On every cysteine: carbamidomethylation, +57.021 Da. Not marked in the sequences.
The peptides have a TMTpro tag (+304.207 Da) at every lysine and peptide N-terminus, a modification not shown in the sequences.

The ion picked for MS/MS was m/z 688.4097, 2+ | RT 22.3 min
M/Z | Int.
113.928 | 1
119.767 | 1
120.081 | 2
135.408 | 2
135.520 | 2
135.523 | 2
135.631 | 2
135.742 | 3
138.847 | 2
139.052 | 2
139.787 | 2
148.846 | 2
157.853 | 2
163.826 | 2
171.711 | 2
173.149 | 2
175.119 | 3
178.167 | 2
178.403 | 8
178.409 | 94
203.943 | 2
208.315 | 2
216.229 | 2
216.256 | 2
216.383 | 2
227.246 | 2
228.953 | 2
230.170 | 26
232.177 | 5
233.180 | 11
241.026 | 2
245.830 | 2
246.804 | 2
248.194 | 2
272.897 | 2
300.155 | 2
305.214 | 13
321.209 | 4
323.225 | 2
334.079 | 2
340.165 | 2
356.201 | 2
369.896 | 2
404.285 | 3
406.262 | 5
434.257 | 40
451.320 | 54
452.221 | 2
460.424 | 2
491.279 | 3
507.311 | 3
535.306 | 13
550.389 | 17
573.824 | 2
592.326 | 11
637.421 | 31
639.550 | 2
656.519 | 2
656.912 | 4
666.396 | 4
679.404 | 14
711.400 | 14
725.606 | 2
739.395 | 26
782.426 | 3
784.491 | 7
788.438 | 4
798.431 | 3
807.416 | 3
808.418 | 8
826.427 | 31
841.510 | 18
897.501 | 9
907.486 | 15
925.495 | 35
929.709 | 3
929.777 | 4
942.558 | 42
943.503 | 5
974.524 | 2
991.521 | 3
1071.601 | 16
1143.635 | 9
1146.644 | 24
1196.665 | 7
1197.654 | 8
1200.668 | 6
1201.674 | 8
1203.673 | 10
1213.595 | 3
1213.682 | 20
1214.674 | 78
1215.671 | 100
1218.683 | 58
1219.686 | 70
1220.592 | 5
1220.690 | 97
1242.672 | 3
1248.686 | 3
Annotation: y1 +K 451.320, y2 +V 550.389, y3 +S 637.421, y4 +F 784.491, y5 +G 841.510, y6 +T 942.558, b1 +E 434.257, b2 +T 535.306, b3 +G 592.326, b4 +F 739.395, b5 +S 826.427, b6 +V 925.495, b5-18 808.418, b6-18 907.486, a1 406.262, a2 507.311, a4 711.400, a5 798.431, a6 897.501, parent-18(2+) 679.404, immonium F 120.081, tag ion 305.214
Leading candidate: ETGFSVK (prob. 99%)
Modifications: only the fixed ones; Formula: C50[13C]14H104N10[15N]4O18; Calculated monoisotopic mass: 1374.8004 Da; Share of listed intensity explained: 34%; Bond coverage: 6 of 6; Precursor neutral mass: 1374.805 Da

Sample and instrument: Sample from Homo sapiens. The enzyme used for digestion was trypsin. Acquisition: HCD on Orbitrap Fusion Lumos.